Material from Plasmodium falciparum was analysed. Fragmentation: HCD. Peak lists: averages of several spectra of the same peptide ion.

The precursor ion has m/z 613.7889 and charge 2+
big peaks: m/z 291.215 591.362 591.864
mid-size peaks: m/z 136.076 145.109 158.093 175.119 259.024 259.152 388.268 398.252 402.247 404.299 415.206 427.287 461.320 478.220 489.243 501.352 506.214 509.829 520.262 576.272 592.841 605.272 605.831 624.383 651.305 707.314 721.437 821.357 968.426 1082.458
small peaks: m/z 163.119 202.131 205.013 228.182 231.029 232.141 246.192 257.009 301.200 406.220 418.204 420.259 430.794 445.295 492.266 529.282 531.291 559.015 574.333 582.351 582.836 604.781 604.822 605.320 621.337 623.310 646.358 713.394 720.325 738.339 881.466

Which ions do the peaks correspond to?
175.119 y(1), 418.204 y(3), 489.243 y(4), 576.272 y(5), 707.314 y(6), 821.357 y(7), 968.426 y(8), 259.152 b(1), 406.220 b(2), 520.262 b(3), 651.305 b(4), 738.339 b(5), 158.093 y(1)-17, 720.325 b(5)-18, 492.266 a(3), 623.310 a(4), 604.781 p-18^2, 605.272 p-17^2, 145.109 whole tag

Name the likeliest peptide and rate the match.
[+144.1021]-NFNMSANER
ID confidence: secure

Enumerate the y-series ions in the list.
y1, y3, y4, y5, y6, y7 and y8.

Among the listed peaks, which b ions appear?
b1, b2, b3, b4 and b5.